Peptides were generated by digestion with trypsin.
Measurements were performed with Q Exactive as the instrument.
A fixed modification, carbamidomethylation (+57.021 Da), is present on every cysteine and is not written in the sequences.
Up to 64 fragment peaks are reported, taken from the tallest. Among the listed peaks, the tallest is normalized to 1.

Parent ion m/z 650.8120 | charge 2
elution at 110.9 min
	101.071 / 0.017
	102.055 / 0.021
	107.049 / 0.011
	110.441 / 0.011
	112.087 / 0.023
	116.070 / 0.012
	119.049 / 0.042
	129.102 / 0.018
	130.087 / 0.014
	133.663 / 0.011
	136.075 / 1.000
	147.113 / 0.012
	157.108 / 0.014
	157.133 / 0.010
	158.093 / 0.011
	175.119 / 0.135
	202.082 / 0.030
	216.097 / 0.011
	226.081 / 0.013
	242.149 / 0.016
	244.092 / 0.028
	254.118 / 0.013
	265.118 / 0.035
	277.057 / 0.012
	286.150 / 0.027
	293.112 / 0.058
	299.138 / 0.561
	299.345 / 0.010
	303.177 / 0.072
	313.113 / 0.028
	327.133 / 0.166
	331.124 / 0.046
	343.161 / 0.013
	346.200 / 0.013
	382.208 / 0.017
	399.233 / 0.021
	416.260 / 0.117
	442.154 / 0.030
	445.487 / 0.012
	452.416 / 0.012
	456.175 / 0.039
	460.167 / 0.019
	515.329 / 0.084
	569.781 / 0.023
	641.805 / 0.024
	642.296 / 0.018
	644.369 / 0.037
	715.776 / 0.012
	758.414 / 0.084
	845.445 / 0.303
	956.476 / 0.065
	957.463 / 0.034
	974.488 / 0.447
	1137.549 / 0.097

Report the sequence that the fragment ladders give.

Since the precursor at m/z 650.8120 has charge 2+, its neutral mass is 1299.609 Da.

y series | from C-terminus | start H2O + H+ (19.018):
y1 175.119: +156.101 = R
y2 303.177: +128.058 = Q
y3 416.260: +113.083 = L/I
y4 515.329: +99.069 = V
y5 644.369: +129.040 = E
y6 758.414: +114.045 = N
y7 845.445: +87.031 = S
y8 974.488: +129.043 = E
y9 1137.549: +163.061 = Y
Whole peptide (MH+) minus the last y ion: 163.07 = Y

Reading from the N-terminal end, the b series starts at a proton (1.007):
b2 327.133: +326.126 = maybe Y + Y
b3 456.175: +129.042 = E

YYESNEVLQR is the matched peptide, and its calculated mass is 1299.610 Da. Telling L from I takes more than these masses.

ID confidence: confident
Interpreted peaks: 175.119 y1+; 303.177 y2+; 416.260 y3+; 515.329 y4+; 644.369 y5+; 758.414 y6+; 845.445 y7+; 974.488 y8+; 1137.549 y9+; 327.133 b2+; 456.175 b3+; 157.108 y1-H2O+; 158.093 y1-NH3+; 286.150 y2-NH3+; 399.233 y3-NH3+; 956.476 y8-H2O+; 957.463 y8-NH3+; 299.138 a2+; 641.805 p-H2O++; 642.296 p-NH3++; 202.082 int SN; 216.097 int NE-CO; 226.081 int NE-H2O; 242.149 int LQ; 244.092 int NE; 265.118 int YE-CO; 293.112 int YE; 313.113 int ESN-H2O; 331.124 int ESN; 343.161 int NEV; 460.167 int ESNE; 101.071 imm(Q); 102.055 imm(E); 112.087 imm(R-NH3); 136.075 imm(Y)